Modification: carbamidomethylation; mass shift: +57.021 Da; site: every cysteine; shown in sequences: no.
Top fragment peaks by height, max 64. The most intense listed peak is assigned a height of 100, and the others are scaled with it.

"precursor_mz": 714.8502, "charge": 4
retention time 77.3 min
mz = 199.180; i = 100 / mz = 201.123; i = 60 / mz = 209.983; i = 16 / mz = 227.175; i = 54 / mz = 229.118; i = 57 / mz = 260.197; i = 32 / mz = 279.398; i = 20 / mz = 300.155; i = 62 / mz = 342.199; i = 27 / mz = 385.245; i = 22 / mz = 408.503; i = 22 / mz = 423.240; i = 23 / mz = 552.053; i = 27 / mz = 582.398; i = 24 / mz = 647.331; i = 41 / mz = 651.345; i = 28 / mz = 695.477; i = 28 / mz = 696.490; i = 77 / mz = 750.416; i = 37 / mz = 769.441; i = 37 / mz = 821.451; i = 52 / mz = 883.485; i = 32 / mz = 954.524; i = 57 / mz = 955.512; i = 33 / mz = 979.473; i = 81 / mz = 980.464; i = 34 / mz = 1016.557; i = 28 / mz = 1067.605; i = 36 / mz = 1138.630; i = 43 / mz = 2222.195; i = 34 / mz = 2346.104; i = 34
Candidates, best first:
1. LADIDKDGMLDTDEWALANHLMQIK - 90%
Precursor mass error: -4.1 ppm; Explained intensity: 20%; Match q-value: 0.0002; Stretches of unproven order: L1-D3, I4-A16, H20-Q23, I24-K25
Labelled peaks: 260.197: y2, 300.155: b3, 769.441: y6, 883.485: y7, 954.524: y8, 1067.605: y9

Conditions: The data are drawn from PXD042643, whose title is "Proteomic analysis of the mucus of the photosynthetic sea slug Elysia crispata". The sample material stems from Elysia crispata. Conditions of this sample: material: mucus; time: adult. Protease for the digest: trypsin. Mass spectrometer: Q Exactive. Fragmentation method: HCD.